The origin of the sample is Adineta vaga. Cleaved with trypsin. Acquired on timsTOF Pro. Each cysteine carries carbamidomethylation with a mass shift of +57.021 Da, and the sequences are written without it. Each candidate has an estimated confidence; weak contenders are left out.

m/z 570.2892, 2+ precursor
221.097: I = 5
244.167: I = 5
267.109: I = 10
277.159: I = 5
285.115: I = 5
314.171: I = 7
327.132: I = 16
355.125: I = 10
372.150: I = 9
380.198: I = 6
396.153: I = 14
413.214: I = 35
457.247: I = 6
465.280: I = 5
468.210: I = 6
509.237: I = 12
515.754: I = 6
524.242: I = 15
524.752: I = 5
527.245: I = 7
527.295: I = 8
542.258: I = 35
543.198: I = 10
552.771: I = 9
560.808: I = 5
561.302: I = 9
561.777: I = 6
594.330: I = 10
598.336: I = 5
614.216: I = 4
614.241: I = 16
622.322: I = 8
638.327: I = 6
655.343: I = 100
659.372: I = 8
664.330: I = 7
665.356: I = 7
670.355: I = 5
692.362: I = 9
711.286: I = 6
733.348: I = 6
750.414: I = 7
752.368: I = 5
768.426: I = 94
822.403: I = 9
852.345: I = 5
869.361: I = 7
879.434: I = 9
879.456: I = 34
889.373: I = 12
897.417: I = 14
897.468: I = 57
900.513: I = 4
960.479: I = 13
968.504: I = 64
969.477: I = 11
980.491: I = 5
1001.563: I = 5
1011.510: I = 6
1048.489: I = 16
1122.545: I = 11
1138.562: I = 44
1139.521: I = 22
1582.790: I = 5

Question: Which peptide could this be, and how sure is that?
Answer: GNAEILEHEK (secure)

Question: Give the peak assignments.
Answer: y3 = 413.21, y4 = 542.26, y5 = 655.34, y6 = 768.43, y7 = 897.47, y8 = 968.50, b4 = 372.15, y4-H2O = 524.24, y6-H2O = 750.41, y7-H2O = 879.46, b4-NH3 = 355.13, b5-NH3 = 468.21, precursor-NH3^2 = 561.78, EH internal = 267.11, AEI internal = 314.17, EHE internal = 396.15, LEHE internal = 509.24
Probably co-isolated: CSTGHAPWPK/2 at m/z 570.77, with y2 = 244.17, y4 = 527.30, b5 = 543.20, y5 = 598.34, b7 = 711.29, y9 = 980.49